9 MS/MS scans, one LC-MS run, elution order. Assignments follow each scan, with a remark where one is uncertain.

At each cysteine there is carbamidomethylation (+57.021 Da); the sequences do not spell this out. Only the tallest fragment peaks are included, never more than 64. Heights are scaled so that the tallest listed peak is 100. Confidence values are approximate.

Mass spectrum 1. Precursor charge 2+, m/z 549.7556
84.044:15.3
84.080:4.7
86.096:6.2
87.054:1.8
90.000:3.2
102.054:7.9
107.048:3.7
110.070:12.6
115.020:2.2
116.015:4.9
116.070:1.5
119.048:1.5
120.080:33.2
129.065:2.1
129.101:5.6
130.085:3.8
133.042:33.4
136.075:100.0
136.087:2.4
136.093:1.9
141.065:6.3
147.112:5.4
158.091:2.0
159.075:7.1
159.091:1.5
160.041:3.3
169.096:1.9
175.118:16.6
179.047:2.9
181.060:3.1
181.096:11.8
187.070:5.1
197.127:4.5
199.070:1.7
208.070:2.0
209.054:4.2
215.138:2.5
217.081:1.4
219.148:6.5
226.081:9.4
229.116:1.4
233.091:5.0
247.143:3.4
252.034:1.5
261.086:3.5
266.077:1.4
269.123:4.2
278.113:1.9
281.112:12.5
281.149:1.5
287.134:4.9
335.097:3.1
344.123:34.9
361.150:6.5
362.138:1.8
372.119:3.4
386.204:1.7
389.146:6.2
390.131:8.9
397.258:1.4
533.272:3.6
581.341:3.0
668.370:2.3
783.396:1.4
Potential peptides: {"GEEDSPSHIK": 0.90}
PTMs: none
Monoisotopic mass: 1097.4989 Da
Mass error: -2.1 ppm
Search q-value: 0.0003
Protein: Stanniocalcin-1 (STC1, P52823)
Residues: 231-240
Species: Homo sapiens
Ion assignments: [(84.044, "immonium E-H2O"), (110.070, "immonium H"), (102.054, "immonium E"), (159.075, "a2+"), (86.096, "immonium L/I"), (129.101, "y1-H2O+"), (147.112, "y1+"), (187.070, "b2+"), (84.080, "immonium K-NH3"), (130.085, "y1-NH3+"), (581.341, "y5+"), (668.370, "y6+"), (783.396, "y7+"), (397.258, "y3+")]

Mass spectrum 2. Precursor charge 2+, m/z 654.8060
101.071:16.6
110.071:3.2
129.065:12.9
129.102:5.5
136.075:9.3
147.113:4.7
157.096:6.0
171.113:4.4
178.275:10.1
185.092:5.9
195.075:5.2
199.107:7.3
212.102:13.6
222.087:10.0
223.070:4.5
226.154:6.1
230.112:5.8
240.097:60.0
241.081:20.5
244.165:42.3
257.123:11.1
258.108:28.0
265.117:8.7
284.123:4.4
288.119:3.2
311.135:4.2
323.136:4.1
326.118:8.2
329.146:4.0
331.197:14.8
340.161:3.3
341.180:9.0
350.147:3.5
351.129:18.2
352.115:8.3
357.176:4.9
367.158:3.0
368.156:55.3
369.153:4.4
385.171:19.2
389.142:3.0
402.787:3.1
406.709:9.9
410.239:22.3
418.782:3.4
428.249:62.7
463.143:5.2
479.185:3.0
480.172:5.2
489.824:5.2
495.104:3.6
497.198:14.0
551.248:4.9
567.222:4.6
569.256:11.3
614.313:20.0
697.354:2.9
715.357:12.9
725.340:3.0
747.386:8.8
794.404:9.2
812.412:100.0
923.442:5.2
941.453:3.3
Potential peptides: {"(-17.03)-QQQEPTGEPSPK": 0.99}
PTMs: cyclisation to pyroglutamate on the N-terminus
Monoisotopic mass: 1307.5994 Da
Mass error: -1.5 ppm
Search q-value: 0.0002
Protein: High mobility group protein HMGI-C (HMGA2, P52926)
Residues: 35-46
Species: Homo sapiens
Ion assignments: [(812.412, "y8+"), (428.249, "y4+"), (240.097, "b2+"), (368.156, "b3+"), (244.165, "y2+"), (258.108, "int QE"), (410.239, "y4-H2O+"), (614.313, "y6+"), (385.171, "int EPTG"), (351.129, "b3-NH3+"), (101.071, "immonium Q"), (331.197, "y3+"), (497.198, "b4+"), (212.102, "a2+"), (715.357, "y7+"), (569.256, "int PTGEPS"), (257.123, "int QQ"), (222.087, "b2-H2O+"), (406.709, "y8++"), (794.404, "y8-H2O+"), (199.107, "int PT"), (226.154, "y2-H2O+"), (157.096, "int PS-CO"), (185.092, "int PS"), (230.112, "int QE-CO"), (129.102, "y1-H2O+"), (480.172, "b4-NH3+"), (923.442, "y9-H2O+"), (147.113, "y1+"), (223.070, "b2-NH3+"), (171.113, "int PT-CO"), (284.123, "int GEP"), (350.147, "b3-H2O+"), (340.161, "a3+"), (941.453, "y9+"), (288.119, "int TGE"), (479.185, "b4-H2O+"), (697.354, "y7-H2O+")]

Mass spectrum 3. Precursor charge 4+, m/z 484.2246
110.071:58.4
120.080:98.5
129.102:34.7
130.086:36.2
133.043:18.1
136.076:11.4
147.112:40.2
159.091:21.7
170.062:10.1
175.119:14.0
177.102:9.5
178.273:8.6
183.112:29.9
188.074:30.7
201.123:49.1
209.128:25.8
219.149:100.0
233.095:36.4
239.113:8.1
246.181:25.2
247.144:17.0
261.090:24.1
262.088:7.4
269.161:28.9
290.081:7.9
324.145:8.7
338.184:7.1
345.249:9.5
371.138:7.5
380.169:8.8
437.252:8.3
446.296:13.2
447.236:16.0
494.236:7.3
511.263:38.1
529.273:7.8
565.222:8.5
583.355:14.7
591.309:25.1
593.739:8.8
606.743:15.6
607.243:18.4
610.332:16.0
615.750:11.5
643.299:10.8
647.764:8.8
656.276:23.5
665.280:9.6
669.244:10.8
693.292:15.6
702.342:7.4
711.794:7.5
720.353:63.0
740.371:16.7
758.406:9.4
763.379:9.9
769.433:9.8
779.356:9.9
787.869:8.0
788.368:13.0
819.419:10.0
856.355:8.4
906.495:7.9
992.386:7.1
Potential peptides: {"MEVCENHQHWHTVVK": 0.99}
PTMs: only the fixed ones
Monoisotopic mass: 1932.8723 Da
Mass error: -1.6 ppm
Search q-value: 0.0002
Protein: Amyloid beta precursor like protein 2 (APLP2, Q06481)
Residues: 157-171
Species: Homo sapiens
Ion assignments: [(110.071, "immonium H"), (147.112, "y1+"), (233.095, "a2+"), (130.086, "y1-NH3+"), (129.102, "y1-H2O+"), (246.181, "y2+"), (261.090, "b2+"), (159.091, "immonium W"), (133.043, "immonium C(cam)"), (583.355, "y5+"), (446.296, "y4+"), (788.368, "y12++ isotope"), (779.356, "y12-NH3++"), (769.433, "y6+"), (345.249, "y3+"), (380.169, "int NHQ"), (437.252, "int HTVV"), (787.869, "y12++"), (906.495, "y7+"), (338.184, "int HTV")]

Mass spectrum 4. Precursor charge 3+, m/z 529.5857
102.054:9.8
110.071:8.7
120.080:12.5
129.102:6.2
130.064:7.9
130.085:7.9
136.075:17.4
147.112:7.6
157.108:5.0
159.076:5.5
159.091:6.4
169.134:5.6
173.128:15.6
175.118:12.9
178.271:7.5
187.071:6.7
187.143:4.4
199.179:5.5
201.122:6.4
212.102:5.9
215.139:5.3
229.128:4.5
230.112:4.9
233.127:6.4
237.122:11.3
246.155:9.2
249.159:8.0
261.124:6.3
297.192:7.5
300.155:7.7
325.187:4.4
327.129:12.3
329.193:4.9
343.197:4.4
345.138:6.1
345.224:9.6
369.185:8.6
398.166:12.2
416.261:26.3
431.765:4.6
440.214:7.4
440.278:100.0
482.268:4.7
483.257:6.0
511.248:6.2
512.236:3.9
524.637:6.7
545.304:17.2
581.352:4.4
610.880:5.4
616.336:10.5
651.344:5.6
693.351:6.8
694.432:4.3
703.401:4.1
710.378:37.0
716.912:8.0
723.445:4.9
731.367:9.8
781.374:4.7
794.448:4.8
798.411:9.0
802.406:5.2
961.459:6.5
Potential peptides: {"VSGPWEEADAEAVAR": 0.99}
PTMs: none
Monoisotopic mass: 1585.7372 Da
Mass error: -1.2 ppm
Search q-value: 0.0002
Protein: Latent-transforming growth factor beta-binding protein 4 (LTBP4, Q8N2S1)
Residues: 240-254
Species: Homo sapiens
Ion assignments: [(416.261, "y4+"), (545.304, "y5+"), (175.118, "y1+"), (616.336, "y6+"), (731.367, "y7+"), (102.054, "immonium E"), (345.224, "y3+"), (246.155, "y2+"), (159.091, "immonium W"), (802.406, "y8+"), (157.108, "y1-H2O+"), (229.128, "y2-NH3+")]

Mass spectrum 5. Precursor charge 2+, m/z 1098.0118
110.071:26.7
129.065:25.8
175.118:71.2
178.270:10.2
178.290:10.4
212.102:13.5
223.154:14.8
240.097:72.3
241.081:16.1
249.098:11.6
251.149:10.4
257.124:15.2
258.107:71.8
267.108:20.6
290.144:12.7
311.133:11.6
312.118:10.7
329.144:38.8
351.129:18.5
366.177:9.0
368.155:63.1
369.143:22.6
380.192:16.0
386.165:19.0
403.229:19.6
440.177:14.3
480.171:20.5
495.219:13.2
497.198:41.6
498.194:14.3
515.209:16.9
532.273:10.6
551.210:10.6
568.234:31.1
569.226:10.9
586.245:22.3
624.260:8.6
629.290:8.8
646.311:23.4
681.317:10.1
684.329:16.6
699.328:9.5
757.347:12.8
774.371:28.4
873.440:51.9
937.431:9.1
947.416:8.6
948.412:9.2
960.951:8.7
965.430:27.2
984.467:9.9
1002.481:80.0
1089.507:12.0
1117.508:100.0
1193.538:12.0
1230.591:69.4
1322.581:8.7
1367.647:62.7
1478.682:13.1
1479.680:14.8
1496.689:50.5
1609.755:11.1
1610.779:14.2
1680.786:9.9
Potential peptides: {"EQQEAIEHIDEVQNEIDR": 0.99}
PTMs: none
Monoisotopic mass: 2194.0138 Da
Mass error: -2.2 ppm
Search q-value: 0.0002
Ion assignments: [(1117.508, "y9+"), (1002.481, "y8+"), (240.097, "b2-H2O+"), (258.107, "b2+"), (175.118, "y1+"), (1230.591, "y10+"), (368.155, "b3-H2O+"), (1367.647, "y11+"), (873.440, "y7+"), (1496.689, "y12+"), (497.198, "b4-H2O+"), (329.144, "int QEA"), (568.234, "b5-H2O+"), (774.371, "y6+"), (965.430, "b8+"), (110.071, "immonium H"), (646.311, "y5+"), (369.143, "b3-NH3+"), (586.245, "b5+"), (267.108, "int EH"), (403.229, "y3+"), (386.165, "b3+"), (515.209, "b4+"), (684.329, "y11++"), (241.081, "b2-NH3+"), (380.192, "int IEH"), (257.124, "int QQ"), (223.154, "int HI-CO"), (1479.680, "y12-H2O+ isotope"), (495.219, "int EHID"), (1478.682, "y12-H2O+"), (757.347, "y6-NH3+"), (290.144, "y2+"), (1193.538, "b10+"), (311.133, "int QEA-H2O"), (249.098, "int EH-H2O"), (532.273, "y4+"), (251.149, "int HI"), (681.317, "b6-H2O+"), (984.467, "y8-H2O+"), (699.328, "b6+"), (948.412, "b8-H2O+ isotope"), (937.431, "a8+"), (366.177, "int HID"), (629.290, "y5-NH3+"), (960.951, "y16-NH3++"), (1322.581, "b11+"), (947.416, "b8-H2O+")]

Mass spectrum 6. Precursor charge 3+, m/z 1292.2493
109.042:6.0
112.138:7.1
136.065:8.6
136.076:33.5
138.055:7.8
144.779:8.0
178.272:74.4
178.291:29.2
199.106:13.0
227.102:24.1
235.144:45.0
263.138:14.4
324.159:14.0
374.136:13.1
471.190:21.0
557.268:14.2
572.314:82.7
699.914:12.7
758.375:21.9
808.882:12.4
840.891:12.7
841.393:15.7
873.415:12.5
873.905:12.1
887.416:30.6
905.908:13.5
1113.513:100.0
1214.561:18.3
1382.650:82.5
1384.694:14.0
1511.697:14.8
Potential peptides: {"YVEPPEM(+15.99)IGPM(+15.99)RPEQFSDEVEPATPEEGEPATQR": 0.60}
Ion assignments: [(1113.513, "y10+"), (572.314, "y5+"), (1382.650, "y13+"), (235.144, "a2+"), (136.076, "immonium Y"), (887.416, "y8+"), (227.102, "int EP"), (758.375, "y7+"), (471.190, "int PPEM(+15.99)"), (1214.561, "y11+"), (1511.697, "y14+"), (263.138, "b2+"), (374.136, "int PEM(+15.99)"), (199.106, "int TP")]

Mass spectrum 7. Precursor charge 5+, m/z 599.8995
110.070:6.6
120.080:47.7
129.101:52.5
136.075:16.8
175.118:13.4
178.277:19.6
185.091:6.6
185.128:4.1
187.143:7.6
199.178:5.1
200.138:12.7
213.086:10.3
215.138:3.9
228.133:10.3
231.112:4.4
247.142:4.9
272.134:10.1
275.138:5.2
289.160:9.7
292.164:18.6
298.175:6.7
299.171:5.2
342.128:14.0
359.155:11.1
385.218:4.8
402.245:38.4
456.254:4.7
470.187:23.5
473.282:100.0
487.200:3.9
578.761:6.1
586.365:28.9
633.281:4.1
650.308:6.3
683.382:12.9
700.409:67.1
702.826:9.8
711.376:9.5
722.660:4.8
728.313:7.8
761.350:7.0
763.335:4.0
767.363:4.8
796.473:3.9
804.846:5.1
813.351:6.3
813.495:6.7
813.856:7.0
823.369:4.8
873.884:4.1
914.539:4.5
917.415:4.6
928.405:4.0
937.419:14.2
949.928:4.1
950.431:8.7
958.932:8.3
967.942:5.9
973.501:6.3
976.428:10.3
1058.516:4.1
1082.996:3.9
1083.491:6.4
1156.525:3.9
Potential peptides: {"YKPDEQPSLMPHHDASTFTINIALNR": 0.98}
PTMs: none
Monoisotopic mass: 2994.4658 Da
Mass error: -1.6 ppm
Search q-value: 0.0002
Protein: Procollagen-lysine,2-oxoglutarate 5-dioxygenase 1 (PLOD1, Q02809)
Residues: 645-670
Species: Homo sapiens
Ion assignments: [(473.282, "y4+"), (700.409, "y6+"), (120.080, "immonium F"), (402.245, "y3+"), (586.365, "y5+"), (470.187, "int PDEQ"), (292.164, "b2+"), (136.075, "immonium Y"), (342.128, "int PDE"), (175.118, "y1+"), (683.382, "y6-NH3+"), (200.138, "int IN-CO"), (228.133, "int IN"), (213.086, "int PD"), (272.134, "y2-NH3+"), (289.160, "y2+"), (958.932, "b17-H2O++"), (187.143, "int TI-CO"), (761.350, "b6+"), (298.175, "int PSL"), (813.495, "y7+"), (110.070, "immonium H"), (185.091, "int PS"), (1083.491, "b19-NH3++"), (967.942, "b17++"), (299.171, "int NIA"), (275.138, "b2-NH3+"), (385.218, "y3-NH3+"), (456.254, "y4-NH3+"), (917.415, "b16++"), (914.539, "y8+"), (1058.516, "b9+"), (185.128, "int IA"), (873.884, "b15++"), (633.281, "b5+"), (928.405, "b8-NH3+"), (796.473, "y7-NH3+"), (215.138, "int TI"), (487.200, "int PHHD"), (1082.996, "b19-H2O++")]

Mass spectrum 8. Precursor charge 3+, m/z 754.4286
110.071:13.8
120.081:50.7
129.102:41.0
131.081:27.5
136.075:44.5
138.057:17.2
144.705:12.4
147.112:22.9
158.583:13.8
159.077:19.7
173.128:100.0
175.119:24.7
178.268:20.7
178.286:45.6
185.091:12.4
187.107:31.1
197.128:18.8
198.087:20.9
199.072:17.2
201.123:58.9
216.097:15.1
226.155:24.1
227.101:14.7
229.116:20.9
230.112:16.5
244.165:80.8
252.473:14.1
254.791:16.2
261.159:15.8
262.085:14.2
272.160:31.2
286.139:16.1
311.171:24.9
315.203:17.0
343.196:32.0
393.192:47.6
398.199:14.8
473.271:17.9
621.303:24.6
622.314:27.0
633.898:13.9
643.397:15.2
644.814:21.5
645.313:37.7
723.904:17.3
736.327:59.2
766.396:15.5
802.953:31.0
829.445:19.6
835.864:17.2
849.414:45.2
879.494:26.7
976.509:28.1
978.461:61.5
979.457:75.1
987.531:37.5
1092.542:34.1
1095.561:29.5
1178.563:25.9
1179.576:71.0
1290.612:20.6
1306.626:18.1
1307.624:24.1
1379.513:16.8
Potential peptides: {"SALALQHRPVVLFGDLAGTAPK": 0.90}
PTMs: none
Monoisotopic mass: 2260.2692 Da
Mass error: -2.3 ppm
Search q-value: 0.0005
Protein: Epididymis-specific alpha-mannosidase (MAN2B2, Q9Y2E5)
Residues: 838-859
Species: Homo sapiens
Ion assignments: [(244.165, "y2+"), (120.081, "immonium F"), (129.102, "y1-H2O+"), (343.196, "b4+"), (272.160, "b3+"), (802.953, "b15++"), (976.509, "y10+"), (131.081, "a2+"), (226.155, "y2-H2O+"), (147.112, "y1+"), (159.077, "b2+"), (829.445, "y9+"), (473.271, "y5+"), (315.203, "y3+"), (230.112, "int AGT"), (286.139, "int GDL"), (643.397, "b12++"), (110.071, "immonium H")]

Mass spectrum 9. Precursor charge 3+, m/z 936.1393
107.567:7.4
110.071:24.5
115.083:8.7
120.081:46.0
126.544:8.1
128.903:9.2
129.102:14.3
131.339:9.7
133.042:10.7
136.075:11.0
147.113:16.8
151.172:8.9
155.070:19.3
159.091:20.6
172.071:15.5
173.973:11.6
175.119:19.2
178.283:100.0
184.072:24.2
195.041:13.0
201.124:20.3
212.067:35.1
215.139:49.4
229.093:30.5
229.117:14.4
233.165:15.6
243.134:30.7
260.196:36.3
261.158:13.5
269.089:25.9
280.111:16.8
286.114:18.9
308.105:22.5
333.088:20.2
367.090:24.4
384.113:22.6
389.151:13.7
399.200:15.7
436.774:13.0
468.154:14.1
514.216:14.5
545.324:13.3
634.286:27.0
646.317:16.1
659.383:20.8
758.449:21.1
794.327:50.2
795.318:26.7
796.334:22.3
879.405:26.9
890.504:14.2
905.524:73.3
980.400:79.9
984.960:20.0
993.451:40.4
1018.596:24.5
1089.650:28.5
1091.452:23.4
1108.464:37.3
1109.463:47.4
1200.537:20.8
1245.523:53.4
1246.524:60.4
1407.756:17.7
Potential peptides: {"ELMGPWNKDEISTTDAIFVQRDLK": 0.90}
PTMs: none
Monoisotopic mass: 2805.4007 Da
Mass error: -1.7 ppm
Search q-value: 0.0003
Protein: Plasminogen activator inhibitor 1 (SERPINE1, P05121)
Residues: 104-127
Species: Homo sapiens
Ion assignments: [(905.524, "y7+"), (215.139, "a2+"), (120.081, "immonium F"), (260.196, "y2+"), (243.134, "b2+"), (1089.650, "y9+"), (1018.596, "y8+"), (758.449, "y6+"), (1200.537, "b10+"), (659.383, "y5+"), (159.091, "immonium W"), (147.113, "y1+"), (129.102, "y1-H2O+"), (545.324, "y9++")]

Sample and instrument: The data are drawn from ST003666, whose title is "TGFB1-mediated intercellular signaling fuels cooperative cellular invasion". Material from Homo sapiens was analysed. The study asks how leader and follower cell subpopulations, isolated from a collectively invading cancer cell population by image-guided selection (SaGA), communicate during cooperative invasion. Conditioned media from the two subpopulations were compared by label-free proteomics to define differences in their secreted proteins. Conditioned media from leader and follower cultures; label-free LC-MS/MS proteomics on Orbitrap Fusion Lumos, searched against human UniProtKB/Swiss-Prot. Sample conditions: material: conditioned medium; strain: follower subpopulation. Proteins were subjected to digestion with trypsin. Peptides were fragmented with HCD and the spectra were recorded on Thermo Orbitrap Fusion Lumos Tribrid.